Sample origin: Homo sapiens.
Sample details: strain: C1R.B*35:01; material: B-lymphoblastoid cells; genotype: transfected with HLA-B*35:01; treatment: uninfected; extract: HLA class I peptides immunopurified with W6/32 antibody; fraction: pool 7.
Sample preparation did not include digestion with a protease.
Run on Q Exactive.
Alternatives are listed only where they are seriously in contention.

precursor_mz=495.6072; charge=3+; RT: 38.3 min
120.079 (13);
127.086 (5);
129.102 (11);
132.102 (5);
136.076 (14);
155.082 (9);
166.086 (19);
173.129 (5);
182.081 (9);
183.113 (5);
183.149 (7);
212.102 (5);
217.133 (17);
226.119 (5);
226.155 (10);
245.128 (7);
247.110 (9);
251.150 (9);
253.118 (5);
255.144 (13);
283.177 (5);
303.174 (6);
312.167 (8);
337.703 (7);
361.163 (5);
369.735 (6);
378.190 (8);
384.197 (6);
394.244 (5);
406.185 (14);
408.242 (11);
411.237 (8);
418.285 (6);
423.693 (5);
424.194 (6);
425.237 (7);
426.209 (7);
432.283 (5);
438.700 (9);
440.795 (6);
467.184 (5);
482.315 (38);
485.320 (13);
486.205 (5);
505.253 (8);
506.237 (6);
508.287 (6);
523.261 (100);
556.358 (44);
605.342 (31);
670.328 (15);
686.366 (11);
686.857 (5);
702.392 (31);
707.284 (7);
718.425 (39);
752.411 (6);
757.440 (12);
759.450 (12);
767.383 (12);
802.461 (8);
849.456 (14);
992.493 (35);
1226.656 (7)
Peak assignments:
| m/z | ion |
|---|---|
| 255.144 | y2 +HV |
| 312.167 | y3 +G |
| 426.209 | y4 +N |
| 523.261 | y5 +P |
| 670.328 | y6 +F |
| 767.383 | y7 +P |
| 384.197 | y7^2 |
| 992.493 | y10 +PGA |
| 686.366 | y14^2 |
| 718.425 | b8 |
| 408.242 | b9^2 +P |
| 506.237 | y5-NH3 |
| 183.149 | a2 |
| 226.119 | internal-PGA |
| 283.177 | internal-GPK |
| 406.185 | internal-PNGH |
| 120.079 | immonium F |
Assignment: LPGPKPGAPFPNGHV
How sure: firm
Modifications: none | Chemical formula: C70H105N19O17 | Precursor error: +4.2 ppm | Explained intensity: 39% | Backbone bonds with an ion: 8 of 14 | Protein match: Solute carrier family 45 member 3 (SLC45A3, Q96JT2) | Protein's organism: Homo sapiens | Order not shown by the fragments: P2-K5, P6-A8, H14-V15